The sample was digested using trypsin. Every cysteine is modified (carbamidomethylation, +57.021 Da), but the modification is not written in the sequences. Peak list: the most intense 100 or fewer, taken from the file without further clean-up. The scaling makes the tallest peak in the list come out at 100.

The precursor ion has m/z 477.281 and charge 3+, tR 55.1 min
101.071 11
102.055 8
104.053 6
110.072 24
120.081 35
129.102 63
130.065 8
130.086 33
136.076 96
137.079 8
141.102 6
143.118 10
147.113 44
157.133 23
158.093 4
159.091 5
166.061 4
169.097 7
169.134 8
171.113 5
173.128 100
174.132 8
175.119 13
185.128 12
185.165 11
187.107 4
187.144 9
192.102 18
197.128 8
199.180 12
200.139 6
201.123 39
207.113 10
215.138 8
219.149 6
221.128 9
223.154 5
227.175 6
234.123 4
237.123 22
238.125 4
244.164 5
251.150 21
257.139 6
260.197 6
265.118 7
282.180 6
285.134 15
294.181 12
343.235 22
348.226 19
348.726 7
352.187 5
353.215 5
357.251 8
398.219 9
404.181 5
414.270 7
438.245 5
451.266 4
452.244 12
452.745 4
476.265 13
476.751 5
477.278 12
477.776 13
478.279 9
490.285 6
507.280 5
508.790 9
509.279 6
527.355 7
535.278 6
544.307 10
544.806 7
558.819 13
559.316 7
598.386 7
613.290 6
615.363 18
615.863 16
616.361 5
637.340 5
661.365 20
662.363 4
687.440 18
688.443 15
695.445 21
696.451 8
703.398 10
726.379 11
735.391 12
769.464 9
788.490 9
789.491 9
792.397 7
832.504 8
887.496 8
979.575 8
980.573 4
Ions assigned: [(173.128, "a2"), (129.102, "y1-H2O"), (147.113, "y1"), (201.123, "b2"), (120.081, "F immonium"), (130.086, "y1-NH3"), (110.072, "H immonium"), (343.235, "y3"), (695.445, "y7"), (348.226, "y7 2+"), (615.363, "y11 2+"), (615.863, "y11 2+ isotope"), (558.819, "y10 2+"), (452.244, "b8 2+"), (477.278, "precursor 3+"), (735.391, "b6"), (544.307, "b10 2+"), (508.790, "b9 2+"), (398.219, "internal LHF"), (979.575, "y9"), (832.504, "y8"), (696.451, "y7 isotope"), (174.132, "a2 isotope"), (414.270, "y4"), (348.726, "y7 2+ isotope"), (544.806, "b10 2+ isotope"), (559.316, "y10 2+ isotope"), (527.355, "y5"), (598.386, "y6"), (282.180, "internal PAI"), (490.285, "y9 2+"), (535.278, "internal LHFH"), (616.361, "y11 2+ 2nd isotope"), (353.215, "internal PAIA"), (452.745, "b8 2+ isotope"), (980.573, "y9 isotope"), (451.266, "b4")]
Suggested sequence: TVLHFHPAIAPVK
Confidence: about even
Other possibilities: TVLHFHPALAPVK [about even]
Observed mass: 1428.821 Da